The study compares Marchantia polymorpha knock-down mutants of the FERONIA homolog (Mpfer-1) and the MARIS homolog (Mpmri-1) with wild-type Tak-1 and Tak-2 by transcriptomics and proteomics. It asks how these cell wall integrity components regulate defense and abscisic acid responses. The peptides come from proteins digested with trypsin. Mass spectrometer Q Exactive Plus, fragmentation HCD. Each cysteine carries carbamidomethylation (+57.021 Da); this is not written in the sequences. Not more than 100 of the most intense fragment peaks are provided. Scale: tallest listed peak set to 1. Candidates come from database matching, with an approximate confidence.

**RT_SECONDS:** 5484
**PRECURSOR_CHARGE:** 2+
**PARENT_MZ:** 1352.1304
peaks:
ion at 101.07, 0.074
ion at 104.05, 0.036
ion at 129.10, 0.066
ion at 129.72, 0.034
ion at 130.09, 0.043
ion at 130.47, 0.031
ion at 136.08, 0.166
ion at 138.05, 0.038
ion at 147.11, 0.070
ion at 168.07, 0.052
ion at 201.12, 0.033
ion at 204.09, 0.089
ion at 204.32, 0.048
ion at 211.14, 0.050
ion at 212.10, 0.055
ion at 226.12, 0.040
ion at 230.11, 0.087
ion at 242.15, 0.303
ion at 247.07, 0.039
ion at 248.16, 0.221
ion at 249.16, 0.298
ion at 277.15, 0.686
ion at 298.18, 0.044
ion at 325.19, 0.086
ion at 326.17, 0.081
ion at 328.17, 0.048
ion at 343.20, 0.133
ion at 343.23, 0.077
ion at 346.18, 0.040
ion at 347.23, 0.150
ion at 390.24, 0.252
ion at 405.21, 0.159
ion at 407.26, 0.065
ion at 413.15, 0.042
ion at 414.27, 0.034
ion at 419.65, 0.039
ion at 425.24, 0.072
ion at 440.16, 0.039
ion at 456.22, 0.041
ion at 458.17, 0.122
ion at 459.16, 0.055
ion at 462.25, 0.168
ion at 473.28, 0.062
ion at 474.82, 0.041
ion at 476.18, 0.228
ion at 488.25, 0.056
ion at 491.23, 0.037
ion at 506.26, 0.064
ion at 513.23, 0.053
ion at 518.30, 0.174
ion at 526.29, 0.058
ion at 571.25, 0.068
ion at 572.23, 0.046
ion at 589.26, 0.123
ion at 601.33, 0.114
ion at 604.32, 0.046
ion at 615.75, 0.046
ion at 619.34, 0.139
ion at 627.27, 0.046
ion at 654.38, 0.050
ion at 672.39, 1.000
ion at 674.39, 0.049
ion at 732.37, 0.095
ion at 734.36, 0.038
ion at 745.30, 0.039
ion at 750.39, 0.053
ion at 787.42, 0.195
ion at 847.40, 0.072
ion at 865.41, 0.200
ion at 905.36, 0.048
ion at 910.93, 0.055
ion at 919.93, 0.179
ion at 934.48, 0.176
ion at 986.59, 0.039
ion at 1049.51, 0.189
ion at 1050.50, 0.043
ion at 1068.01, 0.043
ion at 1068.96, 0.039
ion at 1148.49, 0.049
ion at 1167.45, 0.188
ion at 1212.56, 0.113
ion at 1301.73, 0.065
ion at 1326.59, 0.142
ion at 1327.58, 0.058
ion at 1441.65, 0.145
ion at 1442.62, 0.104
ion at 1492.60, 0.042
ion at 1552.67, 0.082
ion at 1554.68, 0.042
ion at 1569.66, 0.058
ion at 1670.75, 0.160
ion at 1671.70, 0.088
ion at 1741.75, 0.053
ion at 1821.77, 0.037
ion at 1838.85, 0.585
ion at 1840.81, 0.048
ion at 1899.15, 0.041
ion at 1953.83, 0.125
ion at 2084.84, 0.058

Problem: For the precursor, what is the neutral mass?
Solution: From (m/z − 1.00728) × 2 we get 2702.246 Da.

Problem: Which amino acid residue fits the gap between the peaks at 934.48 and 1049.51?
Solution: Here the gap is 115.03, a match for aspartate (D) with its residue mass of 115.03.

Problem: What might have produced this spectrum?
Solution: LYIQTMDPATQNN(+0.98)YDFDPLDVTK
Match confidence: 0.85
Close rivals: LYIQTMDPATQN(+0.98)NYDFDPLDVTK - 0.15
These differ only in where the modification sits.

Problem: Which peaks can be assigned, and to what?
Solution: 101.07 = Q immonium, 104.05 = M immonium, 129.10 = y1-H2O, 130.09 = y1-NH3, 136.08 = Y immonium, 147.11 = y1, 201.12 = VT internal, 211.14 = PL internal, 212.10 = QT-H2O internal, 230.11 = QT internal, 242.15 = IQ internal, 247.07 = MD internal, 248.16 = y2, 249.16 = a2, 277.15 = b2, 325.19 = IQT-H2O internal, 326.17 = DPL internal, 343.20 = IQT internal, 347.23 = y3, 390.24 = b3, 405.21 = YIQ internal, 425.24 = PLDV internal, 462.25 = y4, 476.18 = QTMD internal, 506.26 = YIQT internal, 518.30 = b4, 601.33 = b5-H2O, 619.34 = b5, 654.38 = y6-H2O, 672.39 = y6, 732.37 = b6-H2O, 750.39 = b6, 787.42 = y7, 847.40 = b7-H2O, 865.41 = b7, 910.93 = y16-H2O(2+), 919.93 = y16(2+), 934.48 = y8, 1049.51 = y9, 1148.49 = y20-H2O(2+), 1212.56 = y10, 1327.58 = y11, 1441.65 = y12, 1552.67 = y13-NH3, 1670.75 = y14, 1838.85 = y16, 1953.83 = y17

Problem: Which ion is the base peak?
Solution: m/z 672.39 is due to y6, that is, the last 6 residues (PLDVTK), charge 1+.

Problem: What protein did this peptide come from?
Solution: Catalase (AXG93_3415s1390, A0A176WER9), residues 334 to 356 (not unique: other genes encoding it, 1).

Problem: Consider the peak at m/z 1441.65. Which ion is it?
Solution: The peak at m/z 1441.65 belongs to y12, i.e. the last 12 residues (NNYDFDPLDVTK), charge 1+.